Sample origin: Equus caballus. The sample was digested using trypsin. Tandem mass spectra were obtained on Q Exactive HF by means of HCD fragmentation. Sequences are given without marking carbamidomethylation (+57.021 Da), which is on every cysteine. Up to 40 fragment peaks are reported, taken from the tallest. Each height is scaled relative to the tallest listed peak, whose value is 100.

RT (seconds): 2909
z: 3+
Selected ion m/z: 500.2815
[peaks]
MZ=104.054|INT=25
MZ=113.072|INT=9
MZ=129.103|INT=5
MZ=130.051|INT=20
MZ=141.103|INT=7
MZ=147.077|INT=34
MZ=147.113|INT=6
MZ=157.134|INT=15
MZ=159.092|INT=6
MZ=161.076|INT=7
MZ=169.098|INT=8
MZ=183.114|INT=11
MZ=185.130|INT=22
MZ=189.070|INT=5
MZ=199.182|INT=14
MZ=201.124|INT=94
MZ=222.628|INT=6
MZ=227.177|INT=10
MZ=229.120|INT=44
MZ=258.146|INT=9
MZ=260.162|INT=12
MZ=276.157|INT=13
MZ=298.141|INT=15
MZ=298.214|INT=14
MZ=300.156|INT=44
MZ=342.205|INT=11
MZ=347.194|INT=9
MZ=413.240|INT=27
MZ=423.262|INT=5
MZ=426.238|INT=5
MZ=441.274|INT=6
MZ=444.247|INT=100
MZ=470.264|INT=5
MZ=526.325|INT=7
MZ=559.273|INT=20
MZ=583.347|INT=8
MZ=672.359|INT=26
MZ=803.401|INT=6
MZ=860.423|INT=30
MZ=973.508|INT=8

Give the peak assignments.
104.054 Imm-M | 129.103 y1-H2O | 141.103 internal-PA-CO | 147.113 y1 | 157.134 internal-LA-CO | 161.076 internal-GM-CO | 169.098 internal-PA | 185.130 internal-LA | 189.070 internal-GM | 199.182 internal-IL-CO | 201.124 a2 | 222.628 y4^2+ | 227.177 internal-IL | 229.120 b2 | 258.146 y2-H2O | 276.157 y2 | 298.141 internal-PAE | 298.214 internal-LAI | 300.156 b3 | 347.194 y3 | 413.240 b4 | 426.238 y4-H2O | 444.247 y4 | 526.325 b5 | 559.273 y5 | 672.359 y6 | 803.401 y7 | 860.423 y8 | 973.508 y9

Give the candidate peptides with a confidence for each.
  DLAILLGMLDPAEK (prob. 99%)

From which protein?
Peroxiredoxin-6 (PRDX6, F7AXI9), residues 118 to 131; number of other genes with the same peptide: 1.

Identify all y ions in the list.
y1, y2, y3, y4, y5, y6, y7, y8 and y9.

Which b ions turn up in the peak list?
b2, b3, b4 and b5.

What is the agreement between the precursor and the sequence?
Taking 500.2777 as the calculated m/z, the error equals +7.6 ppm.